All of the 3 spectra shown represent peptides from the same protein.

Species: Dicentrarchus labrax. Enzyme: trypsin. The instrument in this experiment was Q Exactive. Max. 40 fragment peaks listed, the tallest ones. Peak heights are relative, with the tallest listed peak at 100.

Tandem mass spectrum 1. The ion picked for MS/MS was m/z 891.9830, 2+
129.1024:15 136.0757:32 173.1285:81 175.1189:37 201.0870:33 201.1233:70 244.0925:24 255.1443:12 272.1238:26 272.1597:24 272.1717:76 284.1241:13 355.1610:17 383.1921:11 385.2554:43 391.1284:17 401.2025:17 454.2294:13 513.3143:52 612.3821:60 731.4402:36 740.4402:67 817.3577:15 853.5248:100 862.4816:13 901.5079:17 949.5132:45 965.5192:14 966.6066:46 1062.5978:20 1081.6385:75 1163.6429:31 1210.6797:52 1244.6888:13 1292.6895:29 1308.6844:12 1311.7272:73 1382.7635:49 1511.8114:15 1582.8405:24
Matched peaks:
y1 +R: 175.12
y2 +P: 272.17
y3 +L: 385.26
y4 +Q: 513.31
y5 +V: 612.38
y6 +Q: 740.44
y7 +L: 853.52
y8 +I: 966.61
y9 +D: 1081.64
y10 +E: 1210.68
y11 +T: 1311.73
y12 +A: 1382.76
y14 +AE: 1582.84
b2 +TV: 201.12
b3 +A: 272.16
b4 +E: 401.20
b8: 817.36
y2-17: 255.14
b4-18: 383.19
b5-18: 454.23
a2: 173.13
internal AE: 201.09
internal AEA: 272.12
Sequence: TVAEATEDILQVQLPR - confident, 99%

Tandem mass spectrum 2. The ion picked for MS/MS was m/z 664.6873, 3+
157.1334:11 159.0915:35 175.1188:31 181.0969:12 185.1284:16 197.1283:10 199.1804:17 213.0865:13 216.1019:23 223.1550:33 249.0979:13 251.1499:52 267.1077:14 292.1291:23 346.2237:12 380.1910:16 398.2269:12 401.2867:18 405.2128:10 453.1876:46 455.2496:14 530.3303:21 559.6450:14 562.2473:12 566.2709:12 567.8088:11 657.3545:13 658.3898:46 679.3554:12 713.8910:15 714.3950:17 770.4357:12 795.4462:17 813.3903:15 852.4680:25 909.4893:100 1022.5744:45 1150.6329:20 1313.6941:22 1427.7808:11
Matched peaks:
y1 +R: 175.12
y3 +LI: 401.29
y4 +E: 530.33
y5 +Q: 658.39
y6 +H: 795.45
y6^2: 398.23
y7 +G: 852.47
y8 +G: 909.49
y8^2: 455.25
y9 +L: 1022.57
y10 +Q: 1150.63
y11 +Y: 1313.69
y11^2: 657.35
y12^2 +I: 713.89
y13^2 +L: 770.44
y14^3 +H: 559.65
b3 +WEH: 453.19
b4 +L: 566.27
b5 +I: 679.36
internal HL-28: 223.16
internal EH-18: 249.10
internal HL: 251.15
internal EH: 267.11
internal YQ: 292.13
internal EHL: 380.19
internal IYQ: 405.21
imm(W): 159.09
y12^2 isotope: 714.40
Sequence: WEHLIYQLGGHQELIR - confident, 99%

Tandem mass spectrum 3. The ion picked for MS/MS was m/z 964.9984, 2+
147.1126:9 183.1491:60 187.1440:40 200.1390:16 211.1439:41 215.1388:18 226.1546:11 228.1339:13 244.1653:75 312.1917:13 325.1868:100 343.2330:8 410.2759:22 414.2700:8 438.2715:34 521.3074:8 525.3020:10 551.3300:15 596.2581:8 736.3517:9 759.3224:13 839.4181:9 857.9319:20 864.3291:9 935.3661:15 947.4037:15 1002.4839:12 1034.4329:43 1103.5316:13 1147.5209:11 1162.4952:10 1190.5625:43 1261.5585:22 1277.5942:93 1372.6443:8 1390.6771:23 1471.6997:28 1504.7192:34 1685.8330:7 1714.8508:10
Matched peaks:
y1 +K: 147.11
y2 +P: 244.17
y3 +V: 343.23
y4 +A: 414.27
y5 +H: 551.33
y8 +C(cam)GA: 839.42
y9 +Y: 1002.48
y10 +T: 1103.53
y11 +S: 1190.56
y12 +S: 1277.59
y13 +I: 1390.68
y14 +N: 1504.72
y16 +PI: 1714.85
y16^2: 857.93
b2 +TL: 215.14
b3 +P: 312.19
b16: 1685.83
y2-18: 226.15
b5-18: 521.31
a2: 187.14
internal LP-28: 183.15
internal IN-28: 200.14
internal LP: 211.14
internal IN: 228.13
internal PIN: 325.19
internal LPIN: 438.27
internal PINIS: 525.30
Sequence: TLPINISSTYC(cam)GAHAVPK - confident, 99%

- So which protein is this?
  Probable imidazolonepropionase (amdhd1, A0A8P4KDE5).

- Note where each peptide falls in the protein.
  TLPINISSTYCGAHAVPK (179-196), TVAEATEDILQVQLPR (199-214), WEHLIYQLGGHQELIR (399-414).

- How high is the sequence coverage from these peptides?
  Residues covered: 50; residues in the protein: 432; coverage: 12%.